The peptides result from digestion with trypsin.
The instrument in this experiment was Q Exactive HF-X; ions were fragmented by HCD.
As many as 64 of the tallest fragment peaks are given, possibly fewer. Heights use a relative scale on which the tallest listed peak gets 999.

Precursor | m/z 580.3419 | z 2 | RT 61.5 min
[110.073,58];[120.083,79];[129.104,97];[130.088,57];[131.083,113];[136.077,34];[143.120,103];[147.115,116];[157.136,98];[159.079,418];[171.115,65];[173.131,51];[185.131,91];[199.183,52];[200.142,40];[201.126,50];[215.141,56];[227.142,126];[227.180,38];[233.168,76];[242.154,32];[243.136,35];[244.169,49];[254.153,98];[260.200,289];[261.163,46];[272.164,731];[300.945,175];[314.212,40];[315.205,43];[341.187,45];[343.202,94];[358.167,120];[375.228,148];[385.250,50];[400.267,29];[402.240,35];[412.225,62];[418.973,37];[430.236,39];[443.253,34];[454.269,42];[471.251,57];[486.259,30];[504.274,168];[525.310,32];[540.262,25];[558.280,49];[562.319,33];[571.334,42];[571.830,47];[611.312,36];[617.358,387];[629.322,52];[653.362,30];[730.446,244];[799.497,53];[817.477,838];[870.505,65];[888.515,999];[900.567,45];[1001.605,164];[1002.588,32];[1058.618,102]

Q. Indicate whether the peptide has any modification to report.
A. Modifications to report: none.

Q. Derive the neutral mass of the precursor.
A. The neutral mass is 1158.669 Da, from (m/z − 1.00728) × 2.

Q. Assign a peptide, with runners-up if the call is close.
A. TGLASILEDLK
Estimated confidence: 0.99

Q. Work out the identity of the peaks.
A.
y1-H2O+ 129.104
y1-NH3+ 130.088
a2+ 131.083
int. GL-CO 143.120
y1+ 147.115
int. LA-CO 157.136
b2+ 159.079
int. GL 171.115
int. SI-CO 173.131
int. LA 185.131
int. IL-CO 199.183
int. SI 201.126
int. LE-CO 215.141
int. IL 227.180
int. GLA 242.154
int. LE 243.136
a3+ 244.169
b3-H2O+ 254.153
y2+ 260.200
b3+ 272.164
int. SIL 314.212
a4+ 315.205
b4+ 343.202
int. LED 358.167
y3+ 375.228
int. LASI 385.250
a5+ 402.240
b5-H2O+ 412.225
b5+ 430.236
int. SILE 443.253
int. ILED 471.251
y4-H2O+ 486.259
y4+ 504.274
b6-H2O+ 525.310
parent-H2O++ 571.334
parent-NH3++ 571.830
y5+ 617.358
y6+ 730.446
y7+ 817.477
y8-H2O+ 870.505
y8+ 888.515
y9+ 1001.605
y10+ 1058.618

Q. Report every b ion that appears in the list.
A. b2, b3, b4 and b5.

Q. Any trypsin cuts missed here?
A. Count: 0.

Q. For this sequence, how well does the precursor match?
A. The m/z calculates to 580.3321, so the error is +16.9 ppm.

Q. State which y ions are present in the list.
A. y1, y2, y3, y4, y5, y6, y7, y8, y9 and y10.